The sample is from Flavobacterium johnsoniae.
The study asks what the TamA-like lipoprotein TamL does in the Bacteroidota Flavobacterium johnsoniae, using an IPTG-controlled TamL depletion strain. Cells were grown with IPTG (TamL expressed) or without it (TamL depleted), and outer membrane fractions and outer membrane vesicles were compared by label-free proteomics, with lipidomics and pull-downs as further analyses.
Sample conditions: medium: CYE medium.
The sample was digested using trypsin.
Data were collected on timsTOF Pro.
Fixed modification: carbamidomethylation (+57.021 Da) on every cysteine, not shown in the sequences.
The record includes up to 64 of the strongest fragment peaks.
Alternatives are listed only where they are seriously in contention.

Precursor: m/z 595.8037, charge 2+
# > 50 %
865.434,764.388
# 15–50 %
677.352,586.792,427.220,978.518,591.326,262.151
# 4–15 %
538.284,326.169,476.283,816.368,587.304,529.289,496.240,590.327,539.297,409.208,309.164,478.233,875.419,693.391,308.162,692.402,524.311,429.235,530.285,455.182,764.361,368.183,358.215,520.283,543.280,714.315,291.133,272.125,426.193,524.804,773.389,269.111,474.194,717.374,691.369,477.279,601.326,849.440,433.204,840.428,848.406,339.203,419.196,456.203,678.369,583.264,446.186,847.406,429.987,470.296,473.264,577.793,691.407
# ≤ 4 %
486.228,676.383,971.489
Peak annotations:
262.151,y(2)
476.283,y(4)
590.327,y(5)
677.352,y(6)
764.388,y(7)
865.434,y(8)
978.518,y(9)
538.284,y(10)++
326.169,b(3)
427.220,b(4)
816.368,b(8)
358.215,y(3)-NH3
848.406,y(8)-NH3
529.289,y(10)-H2O++
308.162,b(3)-H2O
409.208,b(4)-H2O
496.240,b(5)-H2O
583.264,b(6)-H2O
586.792,parent-H2O++
Putative peptide: DPLTSSNTLSR
Estimated probability: 99%
Close rivals: nothing close
Mods: none | Molecular formula: C48H83N15O20 | Calculated mass: 1189.5939 Da | Mass error: -0.9 ppm | Intensity explained: 61% | Bonds covered: 9 of 10 | Protein match: TonB-linked outer membrane protein, SusC/RagA family (SAMN05444388_11434, A0A1M5UKU0) | Residues: 581-591 | Observed mass: 1189.593 Da | Order taken from the database: S10-R11